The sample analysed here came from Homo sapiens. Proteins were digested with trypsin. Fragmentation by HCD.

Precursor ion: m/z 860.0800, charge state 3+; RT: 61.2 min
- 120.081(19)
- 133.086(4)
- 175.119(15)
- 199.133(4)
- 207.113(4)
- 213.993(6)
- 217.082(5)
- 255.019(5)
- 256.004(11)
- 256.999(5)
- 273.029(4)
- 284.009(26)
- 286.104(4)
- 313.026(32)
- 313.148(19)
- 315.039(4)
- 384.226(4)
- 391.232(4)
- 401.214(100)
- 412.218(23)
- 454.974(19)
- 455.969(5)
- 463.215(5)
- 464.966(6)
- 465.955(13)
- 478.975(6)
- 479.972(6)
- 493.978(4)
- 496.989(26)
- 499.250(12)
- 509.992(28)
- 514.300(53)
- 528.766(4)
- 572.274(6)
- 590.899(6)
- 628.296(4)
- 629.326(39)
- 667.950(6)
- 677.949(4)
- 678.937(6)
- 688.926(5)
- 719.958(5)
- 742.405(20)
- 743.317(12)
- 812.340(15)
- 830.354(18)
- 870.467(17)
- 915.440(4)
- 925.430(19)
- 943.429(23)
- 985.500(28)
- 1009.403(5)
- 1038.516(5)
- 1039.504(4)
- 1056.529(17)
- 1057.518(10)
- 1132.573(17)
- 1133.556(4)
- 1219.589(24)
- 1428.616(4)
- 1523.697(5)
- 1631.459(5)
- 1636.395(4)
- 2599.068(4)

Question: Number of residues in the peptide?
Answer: Length: 24 residues.

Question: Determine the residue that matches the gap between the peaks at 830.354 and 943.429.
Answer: The residue mass of leucine or isoleucine (L/I) is 113.084, which matches the gap of 113.075.

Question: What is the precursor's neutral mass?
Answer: Using (m/z − 1.00728) × 3, the mass is 2577.218 Da.

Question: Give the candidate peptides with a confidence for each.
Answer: PSGAVSEDSILSSESFDQLDLPER 99%

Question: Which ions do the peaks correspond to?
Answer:
120.08 → imm F
175.12 → y1
217.08 → int(SE)
313.15 → b4
384.23 → a5
401.21 → y3
412.22 → b5
499.25 → b6
514.30 → y4
628.30 → b7
629.33 → y5
742.41 → y6
743.32 → b8
812.34 → b9-H2O
830.35 → b9
870.47 → y7
915.44 → a10
925.43 → b10-H2O
943.43 → b10
985.50 → y8
1038.52 → b11-H2O
1056.53 → b11
1132.57 → y9
1133.56 → y20^2
1219.59 → y10

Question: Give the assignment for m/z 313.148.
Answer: The peak at m/z 313.148 is b4: the first 4 residues (PSGA), charge 1+.